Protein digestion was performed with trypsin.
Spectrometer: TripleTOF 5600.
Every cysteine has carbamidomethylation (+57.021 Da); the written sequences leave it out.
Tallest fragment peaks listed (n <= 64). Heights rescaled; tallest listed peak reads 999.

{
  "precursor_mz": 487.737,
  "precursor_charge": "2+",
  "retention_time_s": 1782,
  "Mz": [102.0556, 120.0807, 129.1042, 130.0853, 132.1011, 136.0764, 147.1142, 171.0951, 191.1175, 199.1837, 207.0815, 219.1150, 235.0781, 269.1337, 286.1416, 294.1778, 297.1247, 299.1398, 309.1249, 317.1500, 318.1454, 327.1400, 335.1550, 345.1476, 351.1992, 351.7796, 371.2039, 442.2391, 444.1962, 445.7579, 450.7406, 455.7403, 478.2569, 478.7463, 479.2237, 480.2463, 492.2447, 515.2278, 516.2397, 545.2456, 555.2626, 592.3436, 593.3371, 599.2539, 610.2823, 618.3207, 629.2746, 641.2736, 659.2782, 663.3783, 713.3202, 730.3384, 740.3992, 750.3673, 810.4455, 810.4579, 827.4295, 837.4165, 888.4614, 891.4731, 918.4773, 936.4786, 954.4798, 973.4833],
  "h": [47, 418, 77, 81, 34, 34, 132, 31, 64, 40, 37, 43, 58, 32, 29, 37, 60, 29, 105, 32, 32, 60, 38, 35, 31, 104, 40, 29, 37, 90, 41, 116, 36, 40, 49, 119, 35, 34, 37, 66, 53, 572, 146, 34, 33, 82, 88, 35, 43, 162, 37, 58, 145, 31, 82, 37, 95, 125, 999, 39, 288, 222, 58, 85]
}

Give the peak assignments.
imm(F)	120.0807
y5	593.3371
y6	740.3992
y1	147.1142
y4	480.2463
parent-CH4SO^2	455.7403
y7	827.4295
y1-NH3	130.0853
y1-H2O	129.1042
b2	235.0781
parent-NH3^2	479.2237
imm(E)	102.0556
a2	207.0815
y2	294.1778
b3-CH4SO	318.1454
y3	351.1992

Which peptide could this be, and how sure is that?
{"M[Oxidation]SFIEGFK": "99%"}

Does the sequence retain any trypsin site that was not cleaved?
No site was missed.

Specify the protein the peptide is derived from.
soluble epoxide hydrolase (E5676_scaffold655G001190, A0A5A7TNE2), residues 169 to 176.

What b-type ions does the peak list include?
b2.